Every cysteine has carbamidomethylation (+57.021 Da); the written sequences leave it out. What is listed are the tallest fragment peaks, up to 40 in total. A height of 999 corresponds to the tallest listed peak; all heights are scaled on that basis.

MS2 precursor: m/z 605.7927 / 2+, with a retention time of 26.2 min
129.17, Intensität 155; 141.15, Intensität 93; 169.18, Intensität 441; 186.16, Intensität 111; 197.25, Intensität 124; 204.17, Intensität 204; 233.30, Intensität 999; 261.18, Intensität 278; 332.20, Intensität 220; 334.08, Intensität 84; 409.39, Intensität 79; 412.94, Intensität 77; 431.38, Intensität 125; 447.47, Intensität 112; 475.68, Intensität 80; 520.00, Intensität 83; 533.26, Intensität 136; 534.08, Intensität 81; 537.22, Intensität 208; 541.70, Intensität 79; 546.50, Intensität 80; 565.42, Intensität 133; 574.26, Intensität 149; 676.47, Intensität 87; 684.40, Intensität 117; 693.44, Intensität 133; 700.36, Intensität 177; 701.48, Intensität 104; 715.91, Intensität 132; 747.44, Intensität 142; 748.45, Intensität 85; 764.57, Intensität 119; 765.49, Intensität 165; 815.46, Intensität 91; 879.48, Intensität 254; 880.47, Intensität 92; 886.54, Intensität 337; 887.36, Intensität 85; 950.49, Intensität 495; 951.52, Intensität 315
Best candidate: M[+15.9949]IADAM[+15.9949]DKVGK (99%)
Mods: oxidation on M1 and oxidation on M6; Chemical formula: C49H87N13O18S2; Calculated monoisotopic mass: 1209.5733 Da; Cleavages seen: 7 of 10; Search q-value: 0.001; Protein: Chaperonin GroEL (groL, A0A2P7EG96); Observed mass: 1209.571 Da
Ions assigned: {"y1-H2O": 129.17, "y2-H2O": 186.16, "y2": 204.17, "a2": 233.30, "b2": 261.18, "b3": 332.20, "y4": 431.38, "y5": 546.50, "y6": 693.44, "y7-NH3": 747.44, "y7-NH3 iso1": 748.45, "y7": 764.57, "y8": 879.48, "y8 iso1": 880.47, "y9": 950.49, "y9 iso1": 951.52}

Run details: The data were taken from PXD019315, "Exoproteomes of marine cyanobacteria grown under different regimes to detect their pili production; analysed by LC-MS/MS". The biological material was derived from Synechococcus sp. The sample: strain: WH7803; genotype: wild type; medium: ASW medium. The protease here was trypsin. MS/MS on Orbitrap Fusion, fragmentation by HCD. Fragment tolerance: 0.5 m/z.